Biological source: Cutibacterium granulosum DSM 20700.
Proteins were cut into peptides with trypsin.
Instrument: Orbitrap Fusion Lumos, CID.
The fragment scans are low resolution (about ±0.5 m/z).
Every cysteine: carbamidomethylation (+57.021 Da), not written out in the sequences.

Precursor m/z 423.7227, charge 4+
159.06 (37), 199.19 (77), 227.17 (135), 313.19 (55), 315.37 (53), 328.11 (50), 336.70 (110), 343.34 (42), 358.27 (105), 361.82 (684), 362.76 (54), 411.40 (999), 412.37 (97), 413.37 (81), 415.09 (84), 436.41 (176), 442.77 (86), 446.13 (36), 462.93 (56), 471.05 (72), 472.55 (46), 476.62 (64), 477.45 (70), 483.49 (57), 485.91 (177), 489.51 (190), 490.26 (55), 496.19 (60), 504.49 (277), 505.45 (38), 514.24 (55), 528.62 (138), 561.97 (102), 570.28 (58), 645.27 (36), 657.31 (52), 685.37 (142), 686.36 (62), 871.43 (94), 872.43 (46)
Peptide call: ILMPDDWVGHPQRK, probability 0.99
Modifications: none
Formula: C76H118N22O20S
Calculated mass: 1690.8613 Da
Precursor error: +0.2 ppm
Protein match: NADH-quinone oxidoreductase subunit C (nuoC, U1GDX5)
Location: 200-213
Organism: Cutibacterium granulosum
Observed mass: 1690.862 Da
Fragment ions: 159.06 [immonium W], 199.19 [a2+], 227.17 [b2+], 336.70 [y8+++], 358.27 [b3+], 361.82 [y6++], 411.40 [y7++], 436.41 [b7++], 485.91 [b8++], 489.51 [y12+++], 504.49 [y8++], 514.24 [b9++], 561.97 [y9++], 570.28 [b5+], 685.37 [b6+], 871.43 [b7+], 872.43 [b7+ isotope]